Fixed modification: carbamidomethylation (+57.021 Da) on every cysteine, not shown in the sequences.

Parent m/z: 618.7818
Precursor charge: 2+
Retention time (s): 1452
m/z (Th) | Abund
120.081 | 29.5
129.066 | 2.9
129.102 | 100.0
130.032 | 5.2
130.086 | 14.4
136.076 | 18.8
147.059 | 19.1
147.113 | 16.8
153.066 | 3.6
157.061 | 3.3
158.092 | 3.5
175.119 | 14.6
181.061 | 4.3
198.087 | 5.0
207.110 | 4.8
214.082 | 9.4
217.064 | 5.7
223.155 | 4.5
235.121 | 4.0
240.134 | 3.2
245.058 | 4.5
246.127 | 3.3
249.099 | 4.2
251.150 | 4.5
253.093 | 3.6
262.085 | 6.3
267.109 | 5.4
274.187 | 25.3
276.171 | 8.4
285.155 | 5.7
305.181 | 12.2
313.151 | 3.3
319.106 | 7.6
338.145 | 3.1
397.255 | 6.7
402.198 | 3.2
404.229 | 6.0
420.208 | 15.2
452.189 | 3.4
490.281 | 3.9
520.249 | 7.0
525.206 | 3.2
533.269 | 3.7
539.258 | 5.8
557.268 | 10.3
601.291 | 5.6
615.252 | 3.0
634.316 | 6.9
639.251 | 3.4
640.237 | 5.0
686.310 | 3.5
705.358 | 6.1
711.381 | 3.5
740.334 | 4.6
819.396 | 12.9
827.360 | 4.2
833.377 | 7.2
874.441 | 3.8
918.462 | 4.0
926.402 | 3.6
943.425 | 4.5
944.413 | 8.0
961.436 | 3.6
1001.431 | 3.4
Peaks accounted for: [(129.102, "y1-H2O"), (130.086, "y1-NH3"), (136.076, "immonium Y"), (147.113, "y1"), (198.087, "b2-CH4SO"), (245.058, "b2-NH3"), (262.085, "b2"), (397.255, "y3"), (640.237, "b5"), (711.381, "y6"), (874.441, "y7")]
Proposed sequence: M[+15.9949]NTYNAEHIK
Estimated confidence: leaning

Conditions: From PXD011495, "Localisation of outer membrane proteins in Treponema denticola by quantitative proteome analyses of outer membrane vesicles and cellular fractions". Species of origin: Treponema denticola ATCC 35405. Label-free proteomics of Treponema denticola outer membrane vesicles and cellular fractions to localise outer membrane proteins and lipoproteins. Whole cell samples are compared with other fractions across replicates. Experimental condition: strain: ATCC 35405. Protease for the digest: trypsin. How were the spectra acquired? On Q Exactive, using HCD.